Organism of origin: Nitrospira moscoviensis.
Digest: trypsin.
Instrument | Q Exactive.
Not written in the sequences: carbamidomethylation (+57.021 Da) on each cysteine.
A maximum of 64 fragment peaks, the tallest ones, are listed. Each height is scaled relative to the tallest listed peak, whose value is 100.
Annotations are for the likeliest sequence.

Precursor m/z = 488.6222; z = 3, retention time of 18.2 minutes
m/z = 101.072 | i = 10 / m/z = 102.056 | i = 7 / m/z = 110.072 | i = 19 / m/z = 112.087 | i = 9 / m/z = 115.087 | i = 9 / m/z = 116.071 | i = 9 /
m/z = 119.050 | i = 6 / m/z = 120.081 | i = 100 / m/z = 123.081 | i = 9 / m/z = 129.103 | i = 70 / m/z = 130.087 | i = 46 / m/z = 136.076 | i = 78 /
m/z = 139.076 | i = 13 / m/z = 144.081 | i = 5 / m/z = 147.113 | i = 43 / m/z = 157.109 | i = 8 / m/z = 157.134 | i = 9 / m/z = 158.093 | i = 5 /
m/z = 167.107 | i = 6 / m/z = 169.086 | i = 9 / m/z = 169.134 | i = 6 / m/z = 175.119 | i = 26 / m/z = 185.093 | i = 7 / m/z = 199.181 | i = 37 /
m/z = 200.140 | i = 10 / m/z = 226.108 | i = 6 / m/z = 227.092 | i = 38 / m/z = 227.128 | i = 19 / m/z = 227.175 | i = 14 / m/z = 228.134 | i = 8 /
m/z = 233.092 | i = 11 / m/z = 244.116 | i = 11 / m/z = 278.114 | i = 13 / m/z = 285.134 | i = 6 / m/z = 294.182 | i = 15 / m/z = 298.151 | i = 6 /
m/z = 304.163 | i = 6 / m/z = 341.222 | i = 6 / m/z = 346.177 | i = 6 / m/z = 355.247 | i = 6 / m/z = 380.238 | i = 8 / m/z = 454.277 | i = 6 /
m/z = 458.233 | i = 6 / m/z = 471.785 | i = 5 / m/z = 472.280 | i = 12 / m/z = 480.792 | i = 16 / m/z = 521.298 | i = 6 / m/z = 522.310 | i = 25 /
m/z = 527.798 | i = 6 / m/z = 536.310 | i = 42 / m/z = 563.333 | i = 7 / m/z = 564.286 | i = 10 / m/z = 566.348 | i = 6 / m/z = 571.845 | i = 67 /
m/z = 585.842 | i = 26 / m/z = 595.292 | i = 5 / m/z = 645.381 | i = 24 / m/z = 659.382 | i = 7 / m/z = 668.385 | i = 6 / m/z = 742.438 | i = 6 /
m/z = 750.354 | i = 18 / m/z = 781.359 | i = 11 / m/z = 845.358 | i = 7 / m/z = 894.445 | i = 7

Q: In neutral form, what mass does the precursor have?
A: A neutral mass of 1462.845 Da follows from (m/z − 1.00728) × 3.

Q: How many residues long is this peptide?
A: It contains 12 residues.

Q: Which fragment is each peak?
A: y1 +K 147.113; y2 +F 294.182; b3 +RVV 355.247; b6++ +TFR 380.238; b8++ +PS 472.280; b9++ +Q 536.310; b10++ +V 585.842; b11++ +F 659.382; y1-H2O 129.103; y1-NH3 130.087; y11-H2O++ 645.381; b6-NH3 742.438; b9-NH3++ 527.798; Imm-Q 101.072; Imm-R-NH3 112.087; Imm-F 120.081

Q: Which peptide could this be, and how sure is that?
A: RVVTFRPSQVFK
Assignment confidence: near certain, 99%

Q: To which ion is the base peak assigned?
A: For m/z 120.081, the assignment is Imm-F: the immonium ion of phenylalanine.